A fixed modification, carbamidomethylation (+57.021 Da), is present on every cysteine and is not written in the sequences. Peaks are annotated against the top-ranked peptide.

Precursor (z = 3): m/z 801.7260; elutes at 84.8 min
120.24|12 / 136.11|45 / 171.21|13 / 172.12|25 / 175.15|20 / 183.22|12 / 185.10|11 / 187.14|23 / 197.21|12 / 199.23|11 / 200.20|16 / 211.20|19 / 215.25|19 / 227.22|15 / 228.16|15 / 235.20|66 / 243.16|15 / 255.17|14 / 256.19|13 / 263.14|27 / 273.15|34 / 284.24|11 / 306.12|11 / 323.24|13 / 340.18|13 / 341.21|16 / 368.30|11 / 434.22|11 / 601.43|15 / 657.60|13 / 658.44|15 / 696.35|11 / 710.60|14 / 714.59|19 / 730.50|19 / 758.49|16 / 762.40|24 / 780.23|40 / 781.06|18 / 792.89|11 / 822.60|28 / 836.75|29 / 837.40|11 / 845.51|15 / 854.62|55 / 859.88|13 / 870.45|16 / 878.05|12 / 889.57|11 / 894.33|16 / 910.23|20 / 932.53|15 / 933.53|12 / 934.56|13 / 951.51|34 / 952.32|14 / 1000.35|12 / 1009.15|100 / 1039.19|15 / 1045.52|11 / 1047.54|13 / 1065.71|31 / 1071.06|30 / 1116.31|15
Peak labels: 136.11 -> imm Y, 175.15 -> y_1, 235.20 -> a_2, 263.14 -> b_2, 273.15 -> y_4++, 601.43 -> b_10-H2O++, 657.60 -> y_10++, 658.44 -> y_5, 696.35 -> b_5, 762.40 -> y_12++, 854.62 -> y_14++, 934.56 -> y_7, 1047.54 -> y_8, 1071.06 -> y_17++
Best candidate: YVSW(+31.99)QPSPLEHIEM(+15.99)LEQLR (prob. 0.85)
Modified residues: dioxidation on W4 and oxidation on M14 | Calculated monoisotopic mass: 2402.1576 Da | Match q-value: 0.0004 | Residues whose order the peaks leave open: Y1-V2, S3-Q5, P6-S7, P8-L9, E10-H11, E13-M14, E16-L18

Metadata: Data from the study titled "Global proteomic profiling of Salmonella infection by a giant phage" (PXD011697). Organism(s): Salmonella phage SPN3US. Experimental condition: material: cells; medium: M9CA medium with glucose. Digestion of the proteins employed trypsin. Instrument used: Orbitrap Fusion Lumos. Expect fragment mass errors of up to 0.5 m/z.